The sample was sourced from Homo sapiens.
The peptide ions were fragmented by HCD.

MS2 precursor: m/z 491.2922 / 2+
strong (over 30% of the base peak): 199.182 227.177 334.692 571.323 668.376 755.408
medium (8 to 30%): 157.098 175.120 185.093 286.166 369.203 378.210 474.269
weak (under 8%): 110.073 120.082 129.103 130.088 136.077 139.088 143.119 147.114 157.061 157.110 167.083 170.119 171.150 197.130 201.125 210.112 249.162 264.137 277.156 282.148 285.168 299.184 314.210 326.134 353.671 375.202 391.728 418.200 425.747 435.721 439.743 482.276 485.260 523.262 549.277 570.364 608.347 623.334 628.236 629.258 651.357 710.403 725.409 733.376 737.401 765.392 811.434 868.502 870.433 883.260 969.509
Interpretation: LLSPPVAER 99%
Calculated monoisotopic mass: 980.5655 Da | Intensity explained: 84% | Taxon: Homo sapiens
Fragment ions: y1 (175.120), y3 (375.202), y4 (474.269), y5 (571.323), y5(2+) (286.166), y6 (668.376), y6(2+) (334.692), y7 (755.408), y7(2+) (378.210), y8 (868.502), b2 (227.177), b3 (314.210), y1-18 (157.110), y6-17 (651.357), y7-18 (737.401), y7-18(2+) (369.203), y8-18(2+) (425.747), a2 (199.182), SP-28 internal (157.098), SP-18 internal (167.083), SP internal (185.093), PV internal (197.130), LS internal (201.125), SPP-18 internal (264.137), SPP internal (282.148)